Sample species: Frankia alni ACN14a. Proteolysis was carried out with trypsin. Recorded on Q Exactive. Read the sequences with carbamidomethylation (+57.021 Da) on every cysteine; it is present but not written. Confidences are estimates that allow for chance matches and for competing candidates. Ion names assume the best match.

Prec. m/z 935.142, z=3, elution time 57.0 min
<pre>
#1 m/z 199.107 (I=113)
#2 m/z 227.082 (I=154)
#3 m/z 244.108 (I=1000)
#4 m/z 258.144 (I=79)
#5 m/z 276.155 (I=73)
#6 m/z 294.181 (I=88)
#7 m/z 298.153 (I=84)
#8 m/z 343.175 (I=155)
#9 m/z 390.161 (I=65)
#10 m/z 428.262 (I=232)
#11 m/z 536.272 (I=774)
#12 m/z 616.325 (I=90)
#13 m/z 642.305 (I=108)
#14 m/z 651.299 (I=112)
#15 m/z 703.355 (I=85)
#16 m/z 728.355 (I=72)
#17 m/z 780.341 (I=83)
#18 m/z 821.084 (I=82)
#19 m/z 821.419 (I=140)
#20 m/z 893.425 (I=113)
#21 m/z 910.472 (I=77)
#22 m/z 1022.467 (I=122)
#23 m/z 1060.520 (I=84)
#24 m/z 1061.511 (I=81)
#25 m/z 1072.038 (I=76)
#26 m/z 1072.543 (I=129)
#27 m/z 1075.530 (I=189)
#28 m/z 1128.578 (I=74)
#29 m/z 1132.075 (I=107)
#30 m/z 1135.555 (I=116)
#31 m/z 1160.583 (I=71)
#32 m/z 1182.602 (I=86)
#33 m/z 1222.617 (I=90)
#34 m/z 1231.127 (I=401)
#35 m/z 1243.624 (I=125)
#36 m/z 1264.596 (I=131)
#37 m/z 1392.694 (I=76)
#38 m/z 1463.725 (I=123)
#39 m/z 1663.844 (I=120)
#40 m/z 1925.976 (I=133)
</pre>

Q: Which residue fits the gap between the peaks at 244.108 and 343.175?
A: That is a gap of 99.067, so it matches valine (V) (residue mass 99.068).

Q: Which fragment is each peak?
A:
* 276.16 = y2 +EK
* 536.27 = y4 +PY
* 651.30 = y5 +D
* 780.34 = y6 +E
* 893.43 = y7 +L
* 1022.47 = y8 +E
* 1135.56 = y9 +I
* 1264.60 = y10 +E
* 1392.69 = y11 +K
* 1463.73 = y12 +A
* 1663.84 = y14 +SI
* 910.47 = y16 2+ +GV
* 1075.53 = y19 2+ +TND
* 1132.08 = y20 2+ +I
* 1182.60 = y21 2+ +T
* 1231.13 = y22 2+ +P
* 821.08 = y22 3+
* 244.11 = b2 +WG
* 343.18 = b3 +V
* 258.14 = y2-H2O
* 1222.62 = y22-NH3 2+
* 199.11 = int. PT
* 642.31 = int. PTITND
* 821.42 = y22 3+ M+1

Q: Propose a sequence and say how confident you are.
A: WGVPTITNDGVSIAKEIELEDPYEK, 0.99